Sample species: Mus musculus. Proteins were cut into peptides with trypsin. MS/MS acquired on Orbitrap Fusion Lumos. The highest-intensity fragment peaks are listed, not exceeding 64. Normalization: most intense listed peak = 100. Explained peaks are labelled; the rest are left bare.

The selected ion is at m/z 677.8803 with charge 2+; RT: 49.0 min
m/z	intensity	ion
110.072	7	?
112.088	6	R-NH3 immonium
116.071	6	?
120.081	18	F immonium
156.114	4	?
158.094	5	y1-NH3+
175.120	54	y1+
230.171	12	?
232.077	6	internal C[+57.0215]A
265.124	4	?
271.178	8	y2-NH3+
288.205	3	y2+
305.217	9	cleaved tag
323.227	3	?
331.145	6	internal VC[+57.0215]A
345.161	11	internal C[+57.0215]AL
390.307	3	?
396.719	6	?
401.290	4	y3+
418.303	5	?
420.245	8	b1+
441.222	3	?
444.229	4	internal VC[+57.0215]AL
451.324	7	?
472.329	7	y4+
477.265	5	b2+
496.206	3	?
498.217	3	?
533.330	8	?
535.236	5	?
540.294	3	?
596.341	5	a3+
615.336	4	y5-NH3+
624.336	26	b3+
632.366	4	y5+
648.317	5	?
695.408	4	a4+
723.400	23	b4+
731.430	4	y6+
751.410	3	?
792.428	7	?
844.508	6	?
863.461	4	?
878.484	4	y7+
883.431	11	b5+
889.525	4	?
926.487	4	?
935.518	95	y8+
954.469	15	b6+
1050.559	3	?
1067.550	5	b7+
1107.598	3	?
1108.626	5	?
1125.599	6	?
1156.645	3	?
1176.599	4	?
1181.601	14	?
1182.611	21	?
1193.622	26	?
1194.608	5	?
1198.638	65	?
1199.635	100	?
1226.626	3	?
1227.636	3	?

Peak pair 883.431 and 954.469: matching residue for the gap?
Measured gap 71.038 versus residue mass 71.037: a match to alanine (A).

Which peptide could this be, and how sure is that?
#1 [+304.2071]-DGFVC[+57.0215]ALLR (prob. 99%)

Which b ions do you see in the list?
b1, b2, b3, b4, b5, b6 and b7.

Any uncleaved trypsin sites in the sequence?
Zero missed sites.

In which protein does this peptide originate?
Protein THEM6 (Them6, Q80ZW2), residues 142 to 150.

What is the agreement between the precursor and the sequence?
We calculate m/z 677.8772, so the error is +4.5 ppm.